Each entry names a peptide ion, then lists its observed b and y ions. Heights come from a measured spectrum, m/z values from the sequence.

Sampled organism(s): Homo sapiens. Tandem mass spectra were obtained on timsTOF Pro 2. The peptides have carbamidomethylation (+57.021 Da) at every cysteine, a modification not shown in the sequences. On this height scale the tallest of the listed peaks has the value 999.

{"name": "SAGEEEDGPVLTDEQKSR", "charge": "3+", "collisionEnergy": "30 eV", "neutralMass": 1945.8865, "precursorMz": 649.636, "peak_list": [[345.140, 356, "b4+"], [390.246, 574, "y3+"], [474.183, 287, "b5+"], [488.757, 287, "y8++"], [518.305, 478, "y4+"], [586.817, 999, "y10++"], [615.328, 659, "y11++"], [647.347, 48, "y5+"], [672.841, 749, "y12++"], [718.253, 154, "b7+"], [737.363, 505, "y13++"], [762.374, 388, "y6+"], [775.274, 117, "b8+"], [801.884, 266, "y14++"], [863.422, 271, "y7+"], [866.405, 505, "y15++"], [894.916, 723, "y16++"], [930.435, 361, "y17++"], [976.506, 383, "y8+"], [1075.574, 393, "y9+"], [1172.627, 186, "y10+"], [1229.648, 244, "y11+"], [1473.718, 229, "y13+"]]}

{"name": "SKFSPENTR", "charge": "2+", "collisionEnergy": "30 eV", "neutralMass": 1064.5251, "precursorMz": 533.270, "peak_list": [[363.203, 232, "b3+"], [390.210, 688, "y3+"], [450.235, 369, "b4+"], [519.252, 355, "y4+"], [616.305, 290, "y5+"], [703.337, 963, "y6+"], [790.373, 268, "b7+"], [850.405, 999, "y7+"], [891.421, 724, "b8+"]]}

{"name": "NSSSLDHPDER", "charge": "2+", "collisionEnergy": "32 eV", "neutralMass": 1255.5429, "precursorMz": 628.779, "peak_list": [[289.114, 525, "b3+"], [304.162, 999, "y2+"], [419.188, 586, "y3+"], [489.230, 439, "b5+"], [516.241, 482, "y4+"], [604.257, 568, "b6+"], [653.300, 370, "y5+"], [741.316, 267, "b7+"], [768.327, 465, "y6+"], [953.396, 448, "b9+"], [968.443, 319, "y8+"], [1055.475, 301, "y9+"], [1082.438, 319, "b10+"]]}

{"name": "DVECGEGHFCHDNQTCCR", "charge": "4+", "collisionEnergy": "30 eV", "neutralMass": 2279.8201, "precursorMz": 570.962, "peak_list": [[495.180, 203, "y3+"], [561.197, 635, "b5+"], [596.213, 695, "b10++"], [596.228, 554, "y4+"], [625.727, 371, "y9++"], [690.240, 439, "b6+"], [699.261, 425, "y10++"], [722.256, 398, "b12++"], [724.286, 331, "y5+"], [796.301, 878, "y12++"], [838.329, 999, "y6+"], [860.822, 614, "y13++"], [889.333, 554, "y14++"], [953.356, 263, "y7+"], [969.348, 405, "y15++"], [1090.415, 344, "y8+"], [1250.446, 317, "y9+"]]}

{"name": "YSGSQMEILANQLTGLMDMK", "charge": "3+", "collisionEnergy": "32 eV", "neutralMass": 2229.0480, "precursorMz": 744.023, "peak_list": [[393.180, 537, "y3+"], [395.156, 414, "b4+"], [523.215, 207, "b5+"], [524.221, 122, "y4+"], [637.305, 112, "y5+"], [654.255, 516, "b6+"], [667.844, 409, "y12++"], [694.326, 563, "y6+"], [783.298, 340, "b7+"], [795.374, 792, "y7+"], [896.382, 484, "b8+"], [908.458, 101, "y8+"], [1009.466, 999, "b9+"], [1036.517, 191, "y9+"], [1080.503, 48, "b10+"], [1150.559, 345, "y10+"], [1221.597, 292, "y11+"], [1322.604, 266, "b12+"], [1334.681, 244, "y12+"]]}

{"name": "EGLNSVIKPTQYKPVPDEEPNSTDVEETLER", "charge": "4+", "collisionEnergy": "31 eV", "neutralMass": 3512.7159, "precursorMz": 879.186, "peak_list": [[300.155, 84, "b3+"], [304.162, 58, "y2+"], [324.172, 257, "y5++"], [417.246, 284, "y3+"], [438.227, 195, "y7++"], [495.741, 248, "y8++"], [501.230, 109, "b5+"], [518.293, 268, "y4+"], [546.264, 281, "y9++"], [589.780, 131, "y10++"], [600.299, 102, "b6+"], [647.336, 321, "y5+"], [695.328, 999, "y12++"], [713.383, 95, "b7+"], [759.850, 86, "y13++"], [776.378, 456, "y6+"], [778.428, 397, "b14++"], [827.962, 197, "b15++"], [841.478, 131, "b8+"], [875.447, 153, "y7+"], [876.488, 106, "b16++"], [930.411, 102, "y16++"], [934.002, 104, "b17++"], [990.474, 261, "y8+"], [998.523, 126, "b18++"], [1063.044, 580, "b19++"], [1091.521, 109, "y9+"], [1092.519, 100, "y19++"], [1111.571, 75, "b20++"], [1167.637, 49, "b11+"], [1168.592, 193, "b21++"], [1178.554, 113, "y10+"], [1212.108, 40, "b22++"], [1292.596, 55, "y11+"], [1320.145, 151, "b24++"], [1369.680, 129, "b25++"], [1389.649, 173, "y12+"], [1434.201, 177, "b26++"]]}

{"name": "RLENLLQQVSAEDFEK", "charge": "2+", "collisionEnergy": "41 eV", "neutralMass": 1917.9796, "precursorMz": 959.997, "peak_list": [[276.155, 338, "y2+"], [399.235, 348, "b3+"], [423.224, 225, "y3+"], [513.278, 142, "b4+"], [538.251, 333, "y4+"], [626.362, 372, "b5+"], [667.293, 44, "y5+"], [738.330, 446, "y6+"], [739.446, 999, "b6+"], [825.362, 455, "y7+"], [867.505, 598, "b7+"], [924.431, 274, "y8+"], [995.563, 122, "b8+"], [1052.490, 98, "y9+"], [1094.632, 157, "b9+"], [1181.664, 44, "b10+"], [1252.701, 176, "b11+"], [1381.743, 186, "b12+"], [1496.770, 113, "b13+"], [1520.759, 264, "y13+"]]}

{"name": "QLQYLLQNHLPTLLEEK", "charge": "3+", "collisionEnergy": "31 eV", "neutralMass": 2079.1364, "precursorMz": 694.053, "peak_list": [[242.150, 723, "b2+"], [276.155, 620, "y2+"], [370.208, 999, "b3+"], [518.282, 500, "y4+"], [533.272, 310, "b4+"], [597.330, 439, "y10++"], [631.366, 396, "y5+"], [646.356, 482, "b5+"], [661.359, 740, "y11++"], [717.901, 500, "y12++"], [732.414, 680, "y6+"], [774.443, 732, "y13++"], [829.467, 422, "y7+"], [855.975, 810, "y14++"], [887.499, 198, "b7+"], [903.001, 448, "b15++"], [920.004, 680, "y15++"], [942.551, 181, "y8+"], [1079.609, 319, "y9+"], [1193.652, 77, "y10+"]]}

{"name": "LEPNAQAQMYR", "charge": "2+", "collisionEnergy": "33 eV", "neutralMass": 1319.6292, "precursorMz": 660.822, "peak_list": [[243.134, 366, "b2+"], [338.182, 137, "y2+"], [469.223, 516, "y3+"], [597.281, 300, "y4+"], [668.318, 756, "y5+"], [796.377, 366, "y6+"], [852.421, 100, "b8+"], [867.414, 463, "y7+"], [981.457, 616, "y8+"], [983.461, 143, "b9+"], [1078.510, 999, "y9+"]]}

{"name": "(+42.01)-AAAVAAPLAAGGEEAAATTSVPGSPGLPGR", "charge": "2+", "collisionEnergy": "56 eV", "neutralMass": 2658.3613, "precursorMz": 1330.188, "peak_list": [[256.129, 413, "b3+"], [329.193, 390, "y3+"], [355.198, 308, "b4+"], [426.235, 379, "b5+"], [497.272, 770, "b6+"], [499.299, 357, "y5+"], [594.325, 161, "b7+"], [596.352, 639, "y6+"], [683.383, 199, "y7+"], [707.409, 109, "b8+"], [740.405, 75, "y8+"], [778.446, 244, "b9+"], [837.458, 999, "y9+"], [849.483, 188, "b10+"], [906.504, 267, "b11+"], [936.526, 229, "y10+"], [963.526, 34, "b12+"], [1023.558, 252, "y11+"], [1092.568, 252, "b13+"], [1124.606, 180, "y12+"], [1221.611, 161, "b14+"], [1225.654, 38, "y13+"], [1292.648, 34, "b15+"], [1296.691, 150, "y14+"], [1363.685, 334, "b16+"], [1367.728, 195, "y15+"], [1434.722, 330, "b17+"], [1438.765, 34, "y16+"], [1535.770, 199, "b18+"], [1567.807, 109, "y17+"], [1636.818, 90, "b19+"]]}

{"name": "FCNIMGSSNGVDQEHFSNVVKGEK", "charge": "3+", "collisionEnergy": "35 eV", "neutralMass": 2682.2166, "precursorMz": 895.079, "peak_list": [[308.106, 490, "b2+"], [333.177, 179, "y3+"], [422.149, 999, "b3+"], [461.272, 327, "y4+"], [535.233, 451, "b4+"], [572.809, 311, "y10++"], [666.274, 684, "b5+"], [701.360, 187, "y12++"], [723.295, 210, "b6+"], [758.873, 346, "y13++"], [773.452, 299, "y7+"], [810.327, 202, "b7+"], [836.918, 525, "y15++"], [860.484, 288, "y8+"], [897.359, 190, "b8+"], [1007.552, 249, "y9+"], [1009.482, 198, "y19++"], [1075.003, 82, "y20++"], [1269.063, 377, "b23++"]]}

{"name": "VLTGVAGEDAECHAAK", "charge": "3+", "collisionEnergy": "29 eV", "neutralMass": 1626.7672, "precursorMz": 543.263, "peak_list": [[426.246, 314, "y4+"], [544.227, 517, "y10++"], [579.746, 279, "y11++"], [586.277, 331, "y5+"], [629.280, 343, "y12++"], [657.791, 999, "y13++"], [708.315, 395, "y14++"], [715.319, 261, "y6+"], [786.356, 563, "y7+"], [901.383, 250, "y8+"], [1030.426, 174, "y9+"], [1087.447, 331, "y10+"], [1158.484, 279, "y11+"]]}

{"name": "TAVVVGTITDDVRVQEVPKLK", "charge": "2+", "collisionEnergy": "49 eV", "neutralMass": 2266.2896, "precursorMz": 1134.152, "peak_list": [[272.160, 999, "b3+"], [371.229, 416, "b4+"], [485.345, 712, "y4+"], [713.456, 453, "y6+"], [842.498, 305, "b9+"], [940.583, 638, "y8+"], [957.525, 684, "b10+"]]}